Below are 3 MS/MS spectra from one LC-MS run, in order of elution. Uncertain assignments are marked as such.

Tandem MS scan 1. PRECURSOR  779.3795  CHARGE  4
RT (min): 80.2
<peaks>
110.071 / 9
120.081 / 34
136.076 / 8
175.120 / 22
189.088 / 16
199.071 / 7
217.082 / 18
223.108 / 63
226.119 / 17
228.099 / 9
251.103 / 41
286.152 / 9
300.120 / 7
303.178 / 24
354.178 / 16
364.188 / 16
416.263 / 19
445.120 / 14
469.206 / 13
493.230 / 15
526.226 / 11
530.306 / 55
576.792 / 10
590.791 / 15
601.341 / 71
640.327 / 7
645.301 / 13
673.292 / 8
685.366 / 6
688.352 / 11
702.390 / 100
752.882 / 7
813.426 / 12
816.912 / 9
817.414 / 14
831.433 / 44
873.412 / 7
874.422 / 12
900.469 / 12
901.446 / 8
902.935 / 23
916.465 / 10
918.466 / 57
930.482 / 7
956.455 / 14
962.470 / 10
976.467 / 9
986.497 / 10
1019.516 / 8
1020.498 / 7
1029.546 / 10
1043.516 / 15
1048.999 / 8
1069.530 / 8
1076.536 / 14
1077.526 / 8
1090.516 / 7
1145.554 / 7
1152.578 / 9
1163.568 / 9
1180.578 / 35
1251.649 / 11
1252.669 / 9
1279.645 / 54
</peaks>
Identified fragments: [(175.120, "y1"), (303.178, "y2"), (416.263, "y3"), (530.306, "y4"), (601.341, "y5"), (702.390, "y6"), (831.433, "y7"), (918.466, "y8"), (1019.516, "y9"), (1076.536, "y10"), (1163.568, "y11"), (251.103, "b2"), (364.188, "b3"), (493.230, "b4"), (873.412, "b8"), (986.497, "b9"), (1043.516, "b10"), (1180.578, "b11"), (590.791, "b11²⁺"), (1279.645, "b12"), (640.327, "b12²⁺"), (752.882, "b14²⁺"), (816.912, "b15²⁺"), (874.422, "b16²⁺"), (902.935, "b17²⁺"), (976.467, "b18²⁺"), (286.152, "y2-NH3"), (685.366, "y6-NH3"), (813.426, "y7-H2O"), (901.446, "y8-NH3"), (1145.554, "y11-H2O"), (1090.516, "b21-NH3²⁺"), (223.108, "a2"), (1152.578, "a11"), (1251.649, "a12"), (189.088, "int TS"), (199.071, "int SE-H2O"), (217.082, "int SE"), (226.119, "int PQ"), (354.178, "int PQQ"), (469.206, "int PQQN[+0.9840]"), (526.226, "int PQQN[+0.9840]G"), (673.292, "int PQQN[+0.9840]GF"), (110.071, "H immonium"), (120.081, "F immonium"), (136.076, "Y immonium"), (817.414, "b15²⁺+i")]
Peptide: SYIEVSHGLGHVPQQN[+0.9840]GFSGTSETANIQR, probability 95%

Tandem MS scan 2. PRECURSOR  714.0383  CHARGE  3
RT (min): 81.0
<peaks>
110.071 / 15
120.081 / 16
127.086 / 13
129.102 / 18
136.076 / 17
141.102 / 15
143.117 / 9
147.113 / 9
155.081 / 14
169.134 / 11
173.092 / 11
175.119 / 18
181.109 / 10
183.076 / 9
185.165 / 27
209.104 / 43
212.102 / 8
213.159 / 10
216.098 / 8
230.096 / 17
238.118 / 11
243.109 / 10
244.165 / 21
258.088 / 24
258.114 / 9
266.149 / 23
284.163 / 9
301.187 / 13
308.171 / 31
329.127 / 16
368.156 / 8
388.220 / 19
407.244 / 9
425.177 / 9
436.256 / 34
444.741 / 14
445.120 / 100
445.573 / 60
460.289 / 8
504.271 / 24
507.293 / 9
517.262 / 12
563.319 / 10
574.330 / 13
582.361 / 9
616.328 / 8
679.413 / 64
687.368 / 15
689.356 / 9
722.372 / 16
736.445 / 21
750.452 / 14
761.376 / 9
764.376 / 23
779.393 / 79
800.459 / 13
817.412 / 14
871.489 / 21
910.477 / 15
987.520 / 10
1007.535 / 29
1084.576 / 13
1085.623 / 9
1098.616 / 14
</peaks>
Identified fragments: [(147.113, "y1"), (244.165, "y2"), (582.361, "y5"), (679.413, "y6"), (750.452, "y7"), (910.477, "y8"), (1007.535, "y9"), (504.271, "y9²⁺"), (563.319, "b4"), (779.393, "b6"), (129.102, "y1-H2O"), (761.376, "b6-H2O"), (266.149, "int APP"), (284.163, "int PVS"), (329.127, "int APC[+57.0215]"), (436.256, "int PPLQ"), (136.076, "Y immonium")]
Peptide: K[+57.0215]TYITDPVSAPC[+57.0215]APPLQPK, probability 20% or [+57.0215]-KTYITDPVSAPC[+57.0215]APPLQPK, probability 10%

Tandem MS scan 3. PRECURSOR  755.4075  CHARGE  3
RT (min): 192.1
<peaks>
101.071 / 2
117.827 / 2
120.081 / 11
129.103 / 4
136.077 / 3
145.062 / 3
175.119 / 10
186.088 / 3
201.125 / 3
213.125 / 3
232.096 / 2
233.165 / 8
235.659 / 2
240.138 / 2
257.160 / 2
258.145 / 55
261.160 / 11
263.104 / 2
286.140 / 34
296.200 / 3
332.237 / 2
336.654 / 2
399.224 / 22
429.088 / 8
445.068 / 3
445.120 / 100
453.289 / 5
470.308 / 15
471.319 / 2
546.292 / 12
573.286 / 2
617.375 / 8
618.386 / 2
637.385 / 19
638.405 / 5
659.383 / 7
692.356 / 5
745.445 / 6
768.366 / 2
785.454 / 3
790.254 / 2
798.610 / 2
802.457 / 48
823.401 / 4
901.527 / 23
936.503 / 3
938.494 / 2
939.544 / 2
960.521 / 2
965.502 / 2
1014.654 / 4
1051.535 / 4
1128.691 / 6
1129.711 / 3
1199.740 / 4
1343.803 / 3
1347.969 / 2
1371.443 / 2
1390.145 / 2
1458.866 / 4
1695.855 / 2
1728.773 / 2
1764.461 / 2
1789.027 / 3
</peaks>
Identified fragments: [(175.119, "y1"), (470.308, "y4"), (235.659, "y4²⁺"), (617.375, "y5"), (802.457, "y7"), (901.527, "y8"), (286.140, "b2"), (399.224, "b3"), (546.292, "b4"), (659.383, "b5"), (257.160, "y2-NH3"), (145.062, "a1"), (258.145, "a2"), (186.088, "int AN"), (233.165, "int LF-CO"), (261.160, "int LF"), (263.104, "int FD"), (101.071, "Q immonium"), (120.081, "F immonium")]
Peptide: [+57.0215]-DILFLFDGSANLVGQFPVVR, probability 75%

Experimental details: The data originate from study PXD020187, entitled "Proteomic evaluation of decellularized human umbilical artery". Material from Homo sapiens was analysed. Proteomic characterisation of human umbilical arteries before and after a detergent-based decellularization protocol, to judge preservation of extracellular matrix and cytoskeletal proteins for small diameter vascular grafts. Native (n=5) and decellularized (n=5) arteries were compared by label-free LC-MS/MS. Experimental condition: material: umbilical artery; treatment: native (not decellularized). The protein sample was treated with trypsin for digestion. The instrument was LTQ, and the fragmentation method was HCD.